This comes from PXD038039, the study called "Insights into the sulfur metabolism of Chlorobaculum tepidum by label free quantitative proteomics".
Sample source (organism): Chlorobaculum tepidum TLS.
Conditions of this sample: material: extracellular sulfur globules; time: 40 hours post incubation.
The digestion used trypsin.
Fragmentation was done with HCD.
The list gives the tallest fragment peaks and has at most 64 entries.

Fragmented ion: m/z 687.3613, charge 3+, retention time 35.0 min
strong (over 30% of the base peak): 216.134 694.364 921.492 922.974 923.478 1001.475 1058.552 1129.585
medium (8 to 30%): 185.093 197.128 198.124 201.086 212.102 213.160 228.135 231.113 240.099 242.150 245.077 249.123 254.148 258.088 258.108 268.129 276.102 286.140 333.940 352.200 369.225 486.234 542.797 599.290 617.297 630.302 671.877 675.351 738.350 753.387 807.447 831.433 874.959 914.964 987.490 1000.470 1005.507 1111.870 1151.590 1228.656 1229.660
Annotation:
369.225  y3+
694.364  y6+
807.447  y7+
921.492  y8+
1058.552  y9+
1129.585  y10+
1228.656  y11+
922.974  y17++
216.134  b2+
352.200  y3-NH3+
198.124  b2-H2O+
675.351  b13-NH3++
185.093  int PS
212.102  int PN
213.160  int LV
228.135  int NL
268.129  int PST-H2O
286.140  int PST
617.297  int PSTMSL
1229.660  y11+ iso1
Shortlist:
  SKPSTMSLVAHNLPNNPPR (very likely)
PTMs: none
Monoisotopic mass: 2059.0633 Da
Bonds covered: 8 of 18
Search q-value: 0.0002
Measured neutral mass: 2059.062 Da
Residues the ladder does not order: S1-K2, P3-L8, P14-N16, P17-R19